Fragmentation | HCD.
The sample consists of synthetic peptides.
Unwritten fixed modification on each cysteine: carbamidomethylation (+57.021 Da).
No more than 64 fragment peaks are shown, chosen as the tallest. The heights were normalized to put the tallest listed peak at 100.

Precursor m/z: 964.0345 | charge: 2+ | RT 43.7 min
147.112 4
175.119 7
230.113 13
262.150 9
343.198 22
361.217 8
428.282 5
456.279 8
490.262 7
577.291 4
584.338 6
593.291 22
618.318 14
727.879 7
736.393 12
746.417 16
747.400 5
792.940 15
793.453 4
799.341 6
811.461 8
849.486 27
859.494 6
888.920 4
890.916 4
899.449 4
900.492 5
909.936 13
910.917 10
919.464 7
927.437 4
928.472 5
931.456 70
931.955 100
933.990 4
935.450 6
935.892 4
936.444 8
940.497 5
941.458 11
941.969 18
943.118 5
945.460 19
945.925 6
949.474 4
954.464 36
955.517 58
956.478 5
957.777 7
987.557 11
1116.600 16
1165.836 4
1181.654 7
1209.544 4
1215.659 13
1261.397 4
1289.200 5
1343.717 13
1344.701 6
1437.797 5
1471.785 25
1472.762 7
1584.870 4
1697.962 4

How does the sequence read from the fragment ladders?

At charge 2+, a precursor m/z of 964.0345 gives a neutral mass of 1926.054 Da.

The y series is read from the C-terminus and starts from water plus a proton (19.018):
y1 175.119: +156.101 = R
y2 262.150: +87.031 = S
y3 361.217: +99.067 = V
y4 490.262: +129.045 = E
y5 618.318: +128.056 = Q
y6 746.417: +128.099 = K
y7 859.494: +113.077 = L/I
y8 987.557: +128.063 = Q
y9 1116.600: +129.043 = E
y10 1215.659: +99.059 = V
y11 1343.717: +128.058 = Q
y12 1471.785: +128.068 = Q
y13 1584.870: +113.085 = L/I
y14 1697.962: +113.092 = L/I
From the last y ion up to MH+: 229.10 = a mass that would fit Q + T

Starting from a proton (1.007), the b series reads from the N-terminus:
b2 230.113: +229.106 = a mass that would fit Q + T
b3 343.198: +113.085 = L/I
b4 456.279: +113.081 = L/I
b5 584.338: +128.059 = Q
b7 811.461: +227.123 = a mass that would fit A + R, or L/I + N, or Q + V
b8 940.497: +129.036 = E
b10 1181.654: +241.157 = a mass that would fit L/I + Q
b12 1437.797: +256.143 = a mass that would fit K + Q

These singly charged ions give only part of the sequence: (229.106 Da)LLQQVEQLKQEVSR. Each L may be isoleucine.

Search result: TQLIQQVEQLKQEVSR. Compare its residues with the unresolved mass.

The gap of 229.106 is TQ, calculated 229.106.
Total: 1926.053 Da calculated, 1926.054 Da from the precursor.

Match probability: 0.99
What each peak is:
175.119,y1
262.150,y2
361.217,y3
490.262,y4
618.318,y5
746.417,y6
859.494,y7
987.557,y8
1116.600,y9
1215.659,y10
1343.717,y11
1471.785,y12
736.393,y12^2+
1584.870,y13
792.940,y13^2+
1697.962,y14
849.486,y14^2+
230.113,b2
343.198,b3
456.279,b4
584.338,b5
811.461,b7
940.497,b8
1181.654,b10
1437.797,b12
727.879,y12-NH3^2+
793.453,b7-H2O
955.517,prec-NH3^2+